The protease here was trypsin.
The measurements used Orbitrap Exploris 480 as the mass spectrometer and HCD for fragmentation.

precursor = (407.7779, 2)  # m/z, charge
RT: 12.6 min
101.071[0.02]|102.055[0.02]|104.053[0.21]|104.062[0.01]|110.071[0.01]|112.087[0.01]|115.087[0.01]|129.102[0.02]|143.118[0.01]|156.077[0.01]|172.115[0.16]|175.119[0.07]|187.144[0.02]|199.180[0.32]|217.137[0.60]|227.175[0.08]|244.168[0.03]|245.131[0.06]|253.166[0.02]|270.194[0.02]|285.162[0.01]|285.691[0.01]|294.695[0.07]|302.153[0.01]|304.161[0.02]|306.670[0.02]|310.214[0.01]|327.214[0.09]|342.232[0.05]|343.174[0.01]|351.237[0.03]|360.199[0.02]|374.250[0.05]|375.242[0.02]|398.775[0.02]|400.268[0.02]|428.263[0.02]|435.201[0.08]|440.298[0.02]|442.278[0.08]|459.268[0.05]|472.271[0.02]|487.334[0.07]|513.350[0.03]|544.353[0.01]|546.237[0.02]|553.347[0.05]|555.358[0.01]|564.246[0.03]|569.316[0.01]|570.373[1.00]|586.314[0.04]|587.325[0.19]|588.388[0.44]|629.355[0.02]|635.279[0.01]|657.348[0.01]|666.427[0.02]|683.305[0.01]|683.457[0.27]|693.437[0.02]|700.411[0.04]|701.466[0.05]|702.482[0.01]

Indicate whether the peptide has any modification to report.
Negative.

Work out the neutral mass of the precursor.
813.541 Da, the result of (m/z minus 1.00728) times 2.

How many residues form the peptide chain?
Peptide length = 7 residues.

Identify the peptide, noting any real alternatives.
LITLAKR 0.98

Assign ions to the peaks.
175.12 = y1, 374.25 = y3, 487.33 = y4, 244.17 = y4++, 588.39 = y5, 294.70 = y5++, 701.47 = y6, 351.24 = y6++, 227.18 = b2, 570.37 = y5-H2O, 285.69 = y5-H2O++, 683.46 = y6-H2O, 342.23 = y6-H2O++, 310.21 = b3-H2O, 199.18 = a2, 398.78 = p-H2O++, 112.09 = imm(R-NH3)
Likely interfering peptide: IRMANAEMER [z=3] - 270.19 = b2, 304.16 = y2, 435.20 = y3, 472.27 = b4, 564.25 = y4, 586.31 = b5, 635.28 = y5, 657.35 = b6